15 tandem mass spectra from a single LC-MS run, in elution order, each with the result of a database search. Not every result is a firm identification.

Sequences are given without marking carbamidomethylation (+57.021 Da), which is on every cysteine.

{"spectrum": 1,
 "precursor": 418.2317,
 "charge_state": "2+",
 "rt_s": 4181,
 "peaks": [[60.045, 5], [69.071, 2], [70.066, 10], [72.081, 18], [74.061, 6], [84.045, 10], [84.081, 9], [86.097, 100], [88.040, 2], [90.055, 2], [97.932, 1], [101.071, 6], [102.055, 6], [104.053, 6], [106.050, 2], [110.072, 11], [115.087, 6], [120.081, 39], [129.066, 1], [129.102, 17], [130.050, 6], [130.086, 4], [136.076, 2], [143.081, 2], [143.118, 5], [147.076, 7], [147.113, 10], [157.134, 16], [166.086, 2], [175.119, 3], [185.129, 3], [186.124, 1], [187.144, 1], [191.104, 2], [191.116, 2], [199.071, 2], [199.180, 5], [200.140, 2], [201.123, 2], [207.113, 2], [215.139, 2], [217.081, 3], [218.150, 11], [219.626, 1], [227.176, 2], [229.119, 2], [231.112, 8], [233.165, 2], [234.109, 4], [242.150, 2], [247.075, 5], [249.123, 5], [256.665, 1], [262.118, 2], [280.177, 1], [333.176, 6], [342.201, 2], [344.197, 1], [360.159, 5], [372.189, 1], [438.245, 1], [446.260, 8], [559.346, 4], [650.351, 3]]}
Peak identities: immonium E-H2O at 84.045, immonium K-NH3 at 84.081, immonium L/I at 86.097, immonium D at 88.040, a1 at 102.055, immonium F at 120.081, y1-H2O at 129.102, y1-NH3 at 130.086, y1 at 147.113, IL-CO internal at 199.180, y2-H2O at 200.140, y2-NH3 at 201.123, y2 at 218.150, IL internal at 227.176, LD internal at 229.119, a2 at 249.123, y5^2 at 280.177, y3 at 333.176, ILD internal at 342.201, b3-H2O at 372.189, y4 at 446.260, y5 at 559.346
Assignment: EFILDAK (0.80)

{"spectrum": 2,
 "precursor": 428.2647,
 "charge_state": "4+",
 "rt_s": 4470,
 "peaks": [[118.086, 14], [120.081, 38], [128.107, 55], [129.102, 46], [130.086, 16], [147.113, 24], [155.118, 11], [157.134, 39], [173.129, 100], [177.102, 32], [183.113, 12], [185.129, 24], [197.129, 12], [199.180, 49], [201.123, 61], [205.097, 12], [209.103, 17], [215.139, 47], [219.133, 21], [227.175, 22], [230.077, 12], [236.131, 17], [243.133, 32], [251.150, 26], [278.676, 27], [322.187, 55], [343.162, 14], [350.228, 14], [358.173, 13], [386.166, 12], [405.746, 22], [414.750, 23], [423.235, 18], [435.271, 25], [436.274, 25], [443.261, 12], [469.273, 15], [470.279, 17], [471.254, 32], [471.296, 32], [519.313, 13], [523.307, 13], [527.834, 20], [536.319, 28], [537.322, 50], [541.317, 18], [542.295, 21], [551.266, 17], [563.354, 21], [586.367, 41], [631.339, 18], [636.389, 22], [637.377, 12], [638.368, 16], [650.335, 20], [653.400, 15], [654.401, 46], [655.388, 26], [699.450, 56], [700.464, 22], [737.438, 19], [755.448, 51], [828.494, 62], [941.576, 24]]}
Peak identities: y1-H2O at 129.102, y1-NH3 at 130.086, y1 at 147.113, b4^2 at 236.131, NDI internal at 343.162, y6^2 at 350.228, KND internal at 358.173, y7-H2O^2 at 405.746, y7^2 at 414.750, a4 at 443.261, b4 at 471.254, y8^2 at 471.296, y9^2 at 527.834, y10^2 at 563.354, y5 at 586.367, y6 at 699.450, y7 at 828.494, y8 at 941.576
Assignment: IKNDIALLELSRPVK via the M+1 peak (0.99)
Mods: none
Calculated monoisotopic mass: 1708.0247 Da
Matched intensity: 28%

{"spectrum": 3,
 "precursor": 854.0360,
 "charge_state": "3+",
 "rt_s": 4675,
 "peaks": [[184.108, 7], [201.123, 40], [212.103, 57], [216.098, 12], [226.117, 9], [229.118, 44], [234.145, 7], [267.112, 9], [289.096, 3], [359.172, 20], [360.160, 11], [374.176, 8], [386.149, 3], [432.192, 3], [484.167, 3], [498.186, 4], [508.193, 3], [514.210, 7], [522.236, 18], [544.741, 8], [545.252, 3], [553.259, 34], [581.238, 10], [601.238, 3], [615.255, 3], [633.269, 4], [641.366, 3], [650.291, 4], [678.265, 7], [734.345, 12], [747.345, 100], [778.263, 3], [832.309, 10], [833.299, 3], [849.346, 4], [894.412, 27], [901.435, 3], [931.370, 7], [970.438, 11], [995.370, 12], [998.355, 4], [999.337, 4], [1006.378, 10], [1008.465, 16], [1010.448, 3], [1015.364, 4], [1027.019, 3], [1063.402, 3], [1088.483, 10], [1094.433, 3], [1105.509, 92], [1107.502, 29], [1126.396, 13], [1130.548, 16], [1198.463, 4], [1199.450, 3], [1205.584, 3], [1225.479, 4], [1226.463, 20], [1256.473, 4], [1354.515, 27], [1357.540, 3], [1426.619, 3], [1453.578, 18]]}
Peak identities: a2 at 201.123, QS internal at 216.098, PQ internal at 226.117, b2 at 229.118, y2 at 234.145, QC internal at 289.096, b3 at 360.160, y6^2 at 374.176, PQC internal at 386.149, PQCQ internal at 514.210, y4 at 522.236, y9-H2O^2 at 544.741, PQCQS internal at 601.238, y5-NH3 at 633.269, y5 at 650.291, y6 at 747.345, y7 at 894.412, b8 at 1006.378, b9 at 1063.402, y9-H2O at 1088.483, b20-NH3^2 at 1198.463, b10 at 1226.463, b11 at 1354.515, b12 at 1453.578
Assignment: VEMYGCHEGYQVPDFPQCQSK via the M+1 peak (0.90)
Mods: only the fixed ones
Calculated monoisotopic mass: 2558.0665 Da
Matched intensity: 48%

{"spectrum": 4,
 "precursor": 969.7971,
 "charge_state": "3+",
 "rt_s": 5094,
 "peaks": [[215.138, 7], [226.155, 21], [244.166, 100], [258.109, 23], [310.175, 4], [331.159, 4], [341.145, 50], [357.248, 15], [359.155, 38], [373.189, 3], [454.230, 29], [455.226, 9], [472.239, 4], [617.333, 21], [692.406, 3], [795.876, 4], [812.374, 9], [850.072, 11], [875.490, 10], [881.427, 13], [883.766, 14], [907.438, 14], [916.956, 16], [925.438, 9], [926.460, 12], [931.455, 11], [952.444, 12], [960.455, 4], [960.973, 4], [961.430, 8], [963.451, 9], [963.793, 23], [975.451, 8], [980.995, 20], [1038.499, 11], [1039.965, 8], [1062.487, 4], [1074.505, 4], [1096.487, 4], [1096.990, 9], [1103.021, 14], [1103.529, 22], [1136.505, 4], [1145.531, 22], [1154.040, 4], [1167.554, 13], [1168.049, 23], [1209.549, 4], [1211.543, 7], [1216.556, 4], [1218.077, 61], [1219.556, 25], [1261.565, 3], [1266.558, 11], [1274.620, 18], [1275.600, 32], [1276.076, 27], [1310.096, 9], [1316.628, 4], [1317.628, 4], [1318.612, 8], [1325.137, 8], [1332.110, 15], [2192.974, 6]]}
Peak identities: TI internal at 215.138, y2-H2O at 226.155, y2 at 244.166, b3 at 258.109, a4 at 331.159, b4-H2O at 341.145, y3 at 357.248, b4 at 359.155, b5-H2O at 454.230, b5 at 472.239, y5 at 617.333, b15^2 at 795.876, y16^2 at 881.427, y24^3 at 883.766, y25^3 at 907.438, y17^2 at 916.956, precursor-H2O^3 at 963.451, precursor-NH3^3 at 963.793, y18^2 at 980.995, y19^2 at 1038.499, b10 at 1074.505, y20^2 at 1103.021, y20^2 13C at 1103.529, b11 at 1145.531, y21^2 at 1167.554, y21^2 13C at 1168.049, y22-NH3^2 at 1209.549, b12 at 1216.556, y22^2 at 1218.077, b24-H2O^2 at 1266.558, y23^2 at 1274.620, y12 at 1316.628, y12 13C at 1317.628, y24^2 at 1325.137, b25^2 at 1332.110
Assignment: DAATITEEDKAASMRPSLASEDMELPK via the M+1 peak (0.99)
Mods: none
Calculated monoisotopic mass: 2905.3685 Da
Matched intensity: 71%

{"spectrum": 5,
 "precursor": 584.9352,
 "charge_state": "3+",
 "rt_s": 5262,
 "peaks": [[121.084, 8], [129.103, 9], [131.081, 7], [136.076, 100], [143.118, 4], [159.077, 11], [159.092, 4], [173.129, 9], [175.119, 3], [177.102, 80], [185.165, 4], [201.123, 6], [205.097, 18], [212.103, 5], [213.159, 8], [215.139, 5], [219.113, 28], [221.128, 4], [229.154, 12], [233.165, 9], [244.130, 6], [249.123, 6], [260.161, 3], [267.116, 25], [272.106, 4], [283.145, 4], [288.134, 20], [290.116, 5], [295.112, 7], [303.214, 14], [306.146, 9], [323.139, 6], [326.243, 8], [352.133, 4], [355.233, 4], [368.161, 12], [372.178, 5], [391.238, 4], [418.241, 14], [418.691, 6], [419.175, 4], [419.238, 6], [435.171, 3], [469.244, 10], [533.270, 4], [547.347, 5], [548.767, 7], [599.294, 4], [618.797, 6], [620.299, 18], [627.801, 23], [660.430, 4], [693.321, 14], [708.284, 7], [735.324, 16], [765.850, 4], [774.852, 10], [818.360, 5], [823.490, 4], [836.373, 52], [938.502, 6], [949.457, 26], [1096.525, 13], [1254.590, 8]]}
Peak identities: y1-H2O at 129.103, GT-CO internal at 131.081, immonium Y at 136.076, GT internal at 159.077, a2 at 177.102, b2 at 205.097, IT internal at 215.139, TF-CO internal at 221.128, TF internal at 249.123, YM-CO internal at 267.116, MGT-H2O internal at 272.106, GTF-H2O internal at 288.134, MGT internal at 290.116, YM internal at 295.112, y2 at 303.214, GTF internal at 306.146, YMG internal at 352.133, b3 at 368.161, y3 at 418.241, y7^2 at 418.691, y4 at 533.270, y9^2 at 548.767, y10^2 at 599.294, y11-H2O^2 at 618.797, y5 at 620.299, y11^2 at 627.801, y12^2 at 693.321, y6 at 735.324, y13-H2O^2 at 765.850, y13^2 at 774.852, y7-H2O at 818.360, y7 at 836.373, y8 at 949.457, y9 at 1096.525, y11 at 1254.590
Assignment: GFYMGTFITDSDDRK (0.99)
Mods: none
Calculated monoisotopic mass: 1751.7825 Da
Precursor error: +0.7 ppm
Matched intensity: 75%
Termini: one end was not made by the enzyme

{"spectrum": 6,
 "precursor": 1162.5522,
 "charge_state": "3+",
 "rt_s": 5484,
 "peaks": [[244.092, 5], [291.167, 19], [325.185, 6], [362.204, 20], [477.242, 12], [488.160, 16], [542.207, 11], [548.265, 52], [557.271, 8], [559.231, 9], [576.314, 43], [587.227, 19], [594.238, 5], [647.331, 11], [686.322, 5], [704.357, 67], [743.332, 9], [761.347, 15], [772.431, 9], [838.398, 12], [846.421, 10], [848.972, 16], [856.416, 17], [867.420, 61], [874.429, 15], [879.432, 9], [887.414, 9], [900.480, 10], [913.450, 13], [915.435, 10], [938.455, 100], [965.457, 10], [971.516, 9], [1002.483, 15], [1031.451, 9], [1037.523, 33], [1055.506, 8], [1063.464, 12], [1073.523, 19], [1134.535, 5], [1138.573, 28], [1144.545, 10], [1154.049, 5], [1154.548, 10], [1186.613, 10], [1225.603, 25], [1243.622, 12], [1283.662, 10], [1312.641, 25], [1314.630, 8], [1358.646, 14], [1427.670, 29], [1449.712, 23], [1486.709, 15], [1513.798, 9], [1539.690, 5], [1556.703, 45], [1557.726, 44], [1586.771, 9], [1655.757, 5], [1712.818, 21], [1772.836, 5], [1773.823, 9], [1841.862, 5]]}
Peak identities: b3 at 244.092, y3 at 291.167, PVQ internal at 325.185, y4 at 362.204, PLEH internal at 477.242, b5 at 488.160, y6 at 548.265, a6 at 559.231, PLEHV internal at 576.314, b6 at 587.227, y7 at 647.331, y8 at 704.357, y9 at 867.420, b19^2 at 915.435, y10 at 938.455, y11 at 1037.523, b10 at 1063.464, y12 at 1138.573, y13 at 1225.603, y14 at 1312.641, b13 at 1358.646, y15 at 1427.670, y30^2 at 1449.712, b14 at 1486.709, y16-NH3 at 1539.690, y16 at 1556.703, b15 at 1557.726, y17 at 1655.757, y18 at 1712.818, b18 at 1772.836
Assignment: GGEEDVPLEHVPVQASGAGVEDSSTVAYGVGEAGSK via the M+1 peak (0.99)
Mods: none
Calculated monoisotopic mass: 3483.6278 Da
Matched intensity: 69%

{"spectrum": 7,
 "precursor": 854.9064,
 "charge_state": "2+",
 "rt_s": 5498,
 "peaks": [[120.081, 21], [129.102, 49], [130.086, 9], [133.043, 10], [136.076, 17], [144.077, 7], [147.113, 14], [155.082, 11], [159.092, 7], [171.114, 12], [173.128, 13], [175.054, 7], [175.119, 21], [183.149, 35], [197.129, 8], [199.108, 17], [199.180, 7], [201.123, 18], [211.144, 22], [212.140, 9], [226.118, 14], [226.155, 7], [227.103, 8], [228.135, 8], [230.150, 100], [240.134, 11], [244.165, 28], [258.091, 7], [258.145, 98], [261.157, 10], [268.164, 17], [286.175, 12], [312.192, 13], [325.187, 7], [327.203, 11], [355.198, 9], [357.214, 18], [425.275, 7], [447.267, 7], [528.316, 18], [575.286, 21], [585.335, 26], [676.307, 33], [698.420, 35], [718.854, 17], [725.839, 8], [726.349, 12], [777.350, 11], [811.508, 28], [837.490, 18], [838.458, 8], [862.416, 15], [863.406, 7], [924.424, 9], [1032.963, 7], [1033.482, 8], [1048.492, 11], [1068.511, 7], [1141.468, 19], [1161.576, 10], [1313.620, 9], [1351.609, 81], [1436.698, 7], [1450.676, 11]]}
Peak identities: immonium F at 120.081, immonium C(cam) at 133.043, LG internal at 171.114, SI-CO internal at 173.128, y1 at 175.119, PL-CO internal at 183.149, VP internal at 197.129, SI internal at 201.123, PL internal at 211.144, a3 at 230.150, b3-H2O at 240.134, b3 at 258.145, PLG internal at 268.164, b4 at 357.214, y5 at 575.286, y12^2 at 676.307, y13^2 at 725.839, y7 at 777.350, y8 at 924.424, y10 at 1141.468, y12 at 1351.609, y13 at 1450.676
Assignment: GSIVPLGCFSDTANNR via the M+1 peak (0.85)
Mods: only the fixed ones
Calculated monoisotopic mass: 1706.8046 Da
Matched intensity: 52%

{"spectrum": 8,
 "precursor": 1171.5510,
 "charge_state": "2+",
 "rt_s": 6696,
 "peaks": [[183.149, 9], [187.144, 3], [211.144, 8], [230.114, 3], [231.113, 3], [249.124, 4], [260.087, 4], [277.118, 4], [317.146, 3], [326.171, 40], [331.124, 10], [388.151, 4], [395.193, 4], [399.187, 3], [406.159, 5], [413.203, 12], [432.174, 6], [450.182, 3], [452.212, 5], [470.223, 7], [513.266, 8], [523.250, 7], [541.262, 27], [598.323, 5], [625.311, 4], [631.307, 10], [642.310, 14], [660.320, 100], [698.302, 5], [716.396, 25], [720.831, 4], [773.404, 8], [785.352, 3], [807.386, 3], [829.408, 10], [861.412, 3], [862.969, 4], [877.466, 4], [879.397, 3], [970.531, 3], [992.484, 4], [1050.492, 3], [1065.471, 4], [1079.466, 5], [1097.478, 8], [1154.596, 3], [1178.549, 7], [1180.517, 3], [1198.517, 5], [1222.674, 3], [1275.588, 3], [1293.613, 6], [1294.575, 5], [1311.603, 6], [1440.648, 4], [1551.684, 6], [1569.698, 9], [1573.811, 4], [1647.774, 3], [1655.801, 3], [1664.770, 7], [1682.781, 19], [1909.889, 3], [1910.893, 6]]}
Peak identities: IP-CO internal at 183.149, IP internal at 211.144, y3-H2O at 230.114, a2 at 249.124, DSG internal at 260.087, b2 at 277.118, y4-H2O at 317.146, PLD internal at 326.171, DSGA internal at 331.124, b3-H2O at 388.151, b3 at 406.159, PLDS internal at 413.203, y5-H2O at 432.174, y5 at 450.182, PLDSG internal at 470.223, PLDSGA internal at 541.262, y7-H2O at 642.310, y7 at 660.320, b12^2 at 720.831, y8 at 773.404, b13^2 at 785.352, b9-H2O at 1079.466, b9 at 1097.478, b10-H2O at 1180.517, b10 at 1198.517, b11-H2O at 1293.613, b11-NH3 at 1294.575, b11 at 1311.603, b12 at 1440.648, b13-H2O at 1551.684, b13 at 1569.698, b14-H2O at 1664.770, b14 at 1682.781
Assignment: EFEVGEDKYTIEEIPLDSGAT (0.90)
Mods: none
Calculated monoisotopic mass: 2341.0849 Da
Precursor error: +1.1 ppm
Matched intensity: 69%
Termini: one end was not made by the enzyme

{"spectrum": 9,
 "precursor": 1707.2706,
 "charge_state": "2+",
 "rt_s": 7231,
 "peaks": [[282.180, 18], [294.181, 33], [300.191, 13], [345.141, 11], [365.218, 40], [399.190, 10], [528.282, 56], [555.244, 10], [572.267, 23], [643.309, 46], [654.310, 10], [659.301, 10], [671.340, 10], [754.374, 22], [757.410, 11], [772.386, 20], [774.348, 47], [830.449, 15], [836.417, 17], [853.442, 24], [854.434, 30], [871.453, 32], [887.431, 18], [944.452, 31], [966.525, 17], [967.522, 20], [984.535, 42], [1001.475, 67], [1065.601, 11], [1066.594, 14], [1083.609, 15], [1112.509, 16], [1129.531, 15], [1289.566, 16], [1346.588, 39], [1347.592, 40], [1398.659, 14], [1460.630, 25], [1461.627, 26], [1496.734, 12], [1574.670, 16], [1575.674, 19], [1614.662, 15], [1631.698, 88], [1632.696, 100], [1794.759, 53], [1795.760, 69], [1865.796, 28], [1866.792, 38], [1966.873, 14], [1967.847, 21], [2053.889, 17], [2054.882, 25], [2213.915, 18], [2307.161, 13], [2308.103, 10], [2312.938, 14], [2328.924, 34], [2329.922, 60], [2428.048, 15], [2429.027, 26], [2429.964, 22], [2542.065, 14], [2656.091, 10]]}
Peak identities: b3-H2O at 282.180, y2 at 294.181, b3 at 300.191, SEQ internal at 345.141, y3 at 365.218, y4 at 528.282, y5 at 643.309, b7 at 757.410, y6 at 774.348, b8-H2O at 853.442, b8-NH3 at 854.434, b8 at 871.453, y7 at 887.431, y8 at 944.452, b9-H2O at 966.525, b9-H2O 13C at 967.522, b9 at 984.535, y9 at 1001.475, b10-H2O at 1065.601, b10 at 1083.609, y10-NH3 at 1112.509, y10 at 1129.531, y11 at 1289.566, y12 at 1346.588, y12 13C at 1347.592, y13 at 1460.630, y13 13C at 1461.627, y14 at 1574.670, y14 13C at 1575.674, y15-NH3 at 1614.662, y15 at 1631.698, y15 13C at 1632.696, y16 at 1794.759, y16 13C at 1795.760, y17 at 1865.796, y17 13C at 1866.792, y19 at 2053.889, y19 13C at 2054.882, y20 at 2213.915, y21 at 2328.924, y21 13C at 2329.922
Assignment: LVSLSEQNLVDCSTAYGNNGCQGGLMDYAFK via the M+2 peak (0.98)
Mods: only the fixed ones
Calculated monoisotopic mass: 3410.5217 Da
Matched intensity: 80%

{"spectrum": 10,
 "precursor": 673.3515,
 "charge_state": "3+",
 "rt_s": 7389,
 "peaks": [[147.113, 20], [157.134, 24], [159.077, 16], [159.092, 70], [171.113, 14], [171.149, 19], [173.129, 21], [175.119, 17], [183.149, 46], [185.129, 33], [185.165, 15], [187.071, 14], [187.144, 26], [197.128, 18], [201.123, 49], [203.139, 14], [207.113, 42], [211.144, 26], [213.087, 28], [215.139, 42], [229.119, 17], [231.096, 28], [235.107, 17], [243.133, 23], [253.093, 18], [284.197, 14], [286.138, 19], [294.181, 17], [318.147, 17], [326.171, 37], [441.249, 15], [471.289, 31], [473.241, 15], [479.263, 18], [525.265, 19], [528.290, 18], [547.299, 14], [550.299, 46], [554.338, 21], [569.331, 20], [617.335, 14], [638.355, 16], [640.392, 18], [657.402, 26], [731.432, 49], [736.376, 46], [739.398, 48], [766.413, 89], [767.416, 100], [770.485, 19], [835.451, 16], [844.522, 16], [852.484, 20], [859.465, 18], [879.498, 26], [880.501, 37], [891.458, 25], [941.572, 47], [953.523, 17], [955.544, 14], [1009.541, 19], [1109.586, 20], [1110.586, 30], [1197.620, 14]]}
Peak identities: y1 at 147.113, immonium W at 159.092, b2 at 253.093, b4 at 479.263, y4 at 525.265, b5 at 550.299, y5 at 638.355, b6 at 736.376, y6 at 739.398, b7 at 835.451, y7 at 852.484, y8 at 953.523
Assignment: HDLIAWVNDTLTLNYTK via the M+1 peak (0.98)
Mods: none
Calculated monoisotopic mass: 2016.0316 Da
Matched intensity: 21%

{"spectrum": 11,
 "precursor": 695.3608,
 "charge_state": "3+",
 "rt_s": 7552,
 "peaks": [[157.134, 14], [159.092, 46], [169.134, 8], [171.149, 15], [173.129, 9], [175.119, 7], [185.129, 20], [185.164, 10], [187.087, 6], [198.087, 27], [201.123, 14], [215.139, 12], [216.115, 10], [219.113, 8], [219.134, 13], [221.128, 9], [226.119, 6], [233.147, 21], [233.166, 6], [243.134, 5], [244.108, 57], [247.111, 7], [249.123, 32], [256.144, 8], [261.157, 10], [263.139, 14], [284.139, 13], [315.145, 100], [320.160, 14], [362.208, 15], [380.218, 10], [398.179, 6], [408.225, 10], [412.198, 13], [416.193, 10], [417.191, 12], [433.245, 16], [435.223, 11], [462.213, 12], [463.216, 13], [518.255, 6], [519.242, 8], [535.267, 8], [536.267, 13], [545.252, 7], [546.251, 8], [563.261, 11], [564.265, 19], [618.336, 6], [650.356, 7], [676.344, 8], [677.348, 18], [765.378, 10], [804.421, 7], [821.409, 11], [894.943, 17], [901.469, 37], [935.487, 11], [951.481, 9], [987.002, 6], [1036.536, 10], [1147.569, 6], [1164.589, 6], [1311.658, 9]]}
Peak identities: immonium W at 159.092, y1 at 175.119, a2 at 185.164, y5 at 618.336, y6 at 804.421, y7 at 901.469, b12-NH3 at 1164.589
Assignment: IVGGTEAPVNGWPWQAMLR via the M+2 peak (0.55)

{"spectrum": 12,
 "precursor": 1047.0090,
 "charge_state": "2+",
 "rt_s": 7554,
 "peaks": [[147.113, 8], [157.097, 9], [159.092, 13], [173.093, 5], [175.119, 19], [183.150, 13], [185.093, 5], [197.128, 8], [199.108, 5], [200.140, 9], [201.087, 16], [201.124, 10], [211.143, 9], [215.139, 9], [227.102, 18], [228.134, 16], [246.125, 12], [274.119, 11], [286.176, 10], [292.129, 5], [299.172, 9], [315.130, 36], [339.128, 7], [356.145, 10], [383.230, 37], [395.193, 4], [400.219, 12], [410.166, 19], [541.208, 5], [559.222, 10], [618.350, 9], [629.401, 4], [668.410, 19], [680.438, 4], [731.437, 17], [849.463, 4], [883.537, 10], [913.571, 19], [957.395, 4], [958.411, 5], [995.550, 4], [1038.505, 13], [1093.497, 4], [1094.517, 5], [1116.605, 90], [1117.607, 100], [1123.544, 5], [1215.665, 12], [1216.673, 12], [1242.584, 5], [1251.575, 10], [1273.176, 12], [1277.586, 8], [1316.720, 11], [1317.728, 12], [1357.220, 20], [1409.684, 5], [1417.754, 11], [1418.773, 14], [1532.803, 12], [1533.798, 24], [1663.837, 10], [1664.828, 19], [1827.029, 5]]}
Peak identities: y1 at 175.119, b4-H2O at 339.128, b5-H2O at 410.166, b6-H2O at 541.208, b6 at 559.222, y5 at 629.401, b10-H2O at 957.395, y9 at 1116.605, y9 13C at 1117.607, y10 at 1215.665, y10 13C at 1216.673, y11 at 1316.720, y11 13C at 1317.728, y12 at 1417.754, y13 at 1532.803, y13 13C at 1533.798, y14 at 1663.837, y14 13C at 1664.828
Assignment: DGPSAMDTTVPFNELEVLR via the M+2 peak (0.90)
Mods: none
Calculated monoisotopic mass: 2089.9990 Da
Matched intensity: 43%

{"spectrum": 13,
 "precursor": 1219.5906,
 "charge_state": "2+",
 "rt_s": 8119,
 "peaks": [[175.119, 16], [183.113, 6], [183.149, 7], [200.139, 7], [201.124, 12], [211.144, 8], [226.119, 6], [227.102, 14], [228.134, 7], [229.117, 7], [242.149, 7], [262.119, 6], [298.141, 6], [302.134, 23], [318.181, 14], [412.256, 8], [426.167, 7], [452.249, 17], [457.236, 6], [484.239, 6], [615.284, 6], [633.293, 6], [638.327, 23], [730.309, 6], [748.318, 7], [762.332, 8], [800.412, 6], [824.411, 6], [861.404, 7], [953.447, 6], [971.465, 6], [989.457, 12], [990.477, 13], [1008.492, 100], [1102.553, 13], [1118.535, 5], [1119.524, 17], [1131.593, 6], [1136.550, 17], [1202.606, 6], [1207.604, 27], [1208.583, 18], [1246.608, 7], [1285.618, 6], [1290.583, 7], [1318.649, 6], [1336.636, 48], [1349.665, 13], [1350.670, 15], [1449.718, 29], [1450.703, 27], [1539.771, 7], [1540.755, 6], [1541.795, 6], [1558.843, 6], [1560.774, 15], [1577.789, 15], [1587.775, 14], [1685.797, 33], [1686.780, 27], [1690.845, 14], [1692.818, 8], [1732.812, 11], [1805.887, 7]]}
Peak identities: y2-H2O at 200.139, y2-NH3 at 201.124, QP internal at 226.119, DL internal at 229.117, LQ internal at 242.149, b3 at 302.134, y4 at 452.249, b5-H2O at 484.239, b6-H2O at 615.284, b6 at 633.293, y5 at 638.327, b7-H2O at 730.309, b7 at 748.318, y6 at 824.411, b8 at 861.404, b9-H2O at 971.465, b9 at 989.457, y8-H2O at 990.477, y8 at 1008.492, b10 at 1102.553, y9-H2O at 1118.535, y9-NH3 at 1119.524, y9 at 1136.550, y10 at 1207.604, b12-NH3 at 1285.618, y11 at 1336.636, y12 at 1449.718, y13-NH3 at 1560.774, y13 at 1577.789, y14 at 1690.845, y15 at 1805.887
Assignment: VSDVTMDLQIEAQPSWWSFAK (0.99)
Mods: none
Calculated monoisotopic mass: 2437.1624 Da
Precursor error: +1.7 ppm
Matched intensity: 59%
Termini: one end was not made by the enzyme

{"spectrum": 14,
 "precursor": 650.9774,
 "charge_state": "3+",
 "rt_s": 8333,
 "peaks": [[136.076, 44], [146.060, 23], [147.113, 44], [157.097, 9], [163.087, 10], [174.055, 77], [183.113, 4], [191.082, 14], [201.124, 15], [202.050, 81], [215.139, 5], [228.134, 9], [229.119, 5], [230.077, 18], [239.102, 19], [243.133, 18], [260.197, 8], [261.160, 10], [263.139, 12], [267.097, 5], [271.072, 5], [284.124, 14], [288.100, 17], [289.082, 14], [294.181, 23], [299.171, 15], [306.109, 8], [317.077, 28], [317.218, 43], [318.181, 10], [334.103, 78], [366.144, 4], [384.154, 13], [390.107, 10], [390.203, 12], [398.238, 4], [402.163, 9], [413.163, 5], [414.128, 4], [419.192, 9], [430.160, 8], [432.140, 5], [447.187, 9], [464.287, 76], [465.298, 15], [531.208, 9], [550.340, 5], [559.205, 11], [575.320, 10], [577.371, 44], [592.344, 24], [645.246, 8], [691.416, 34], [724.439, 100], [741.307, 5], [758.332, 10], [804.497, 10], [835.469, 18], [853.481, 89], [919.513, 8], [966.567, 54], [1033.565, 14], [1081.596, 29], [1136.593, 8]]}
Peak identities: y1 at 147.113, b2 at 230.077, y2 at 294.181, VQA internal at 299.171, AVF internal at 318.181, CND internal at 390.107, VQAV internal at 398.238, b4-H2O at 414.128, b4 at 432.140, y4 at 464.287, b5 at 531.208, y5-NH3 at 575.320, y5 at 592.344, b6 at 645.246, y6 at 691.416, b7-NH3 at 741.307, b7 at 758.332, y7 at 804.497, y8 at 919.513, y9 at 1033.565
Assignment: N[+0.9840]NSDVNLCNDLVQAVFK (0.50); or NN[+0.9840]SDVNLCNDLVQAVFK (0.45)

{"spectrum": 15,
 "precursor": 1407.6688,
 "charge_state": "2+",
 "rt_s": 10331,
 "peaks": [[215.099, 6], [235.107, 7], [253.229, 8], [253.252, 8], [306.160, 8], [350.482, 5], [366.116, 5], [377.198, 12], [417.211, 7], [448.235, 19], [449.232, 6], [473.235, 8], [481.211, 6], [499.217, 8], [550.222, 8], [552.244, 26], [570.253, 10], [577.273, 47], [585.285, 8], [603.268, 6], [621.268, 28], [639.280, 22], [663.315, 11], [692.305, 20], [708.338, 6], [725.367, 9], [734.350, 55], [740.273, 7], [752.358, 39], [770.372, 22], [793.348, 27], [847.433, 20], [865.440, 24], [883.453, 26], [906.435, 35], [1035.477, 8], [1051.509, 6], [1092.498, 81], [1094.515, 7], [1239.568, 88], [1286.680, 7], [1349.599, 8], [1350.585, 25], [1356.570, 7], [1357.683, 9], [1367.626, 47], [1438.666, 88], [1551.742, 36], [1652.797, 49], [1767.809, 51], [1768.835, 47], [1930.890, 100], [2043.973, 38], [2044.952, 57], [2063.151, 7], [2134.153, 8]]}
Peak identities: b2 at 235.107, y2 at 306.160, y3 at 377.198, y4 at 448.235, b4-H2O at 481.211, b4 at 499.217, b5-H2O at 552.244, b5 at 570.253, y5 at 577.273, b6-H2O at 639.280, y6 at 692.305, b7-H2O at 752.358, b7 at 770.372, y7 at 793.348, b8-H2O at 865.440, b8 at 883.453, y8 at 906.435, y9 at 1035.477, y10 at 1092.498, y11 at 1239.568, y12-H2O at 1349.599, y12-NH3 at 1350.585, b12-H2O at 1357.683, y12 at 1367.626, y13 at 1438.666, y14 at 1551.742, y15 at 1652.797, y16 at 1767.809, y17 at 1930.890, y18 at 2043.973
Assignment: SFYTASLIYDTLAQFGELTDEAAMR via the M+1 peak (0.99)
Mods: none
Calculated monoisotopic mass: 2812.3266 Da
Matched intensity: 73%

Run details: Sample origin: Nematostella vectensis. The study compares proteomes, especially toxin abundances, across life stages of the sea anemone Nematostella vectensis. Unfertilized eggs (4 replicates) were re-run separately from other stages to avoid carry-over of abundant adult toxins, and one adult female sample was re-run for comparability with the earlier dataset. Digestion was done with trypsin. Instrument: Q Exactive; fragmentation: HCD.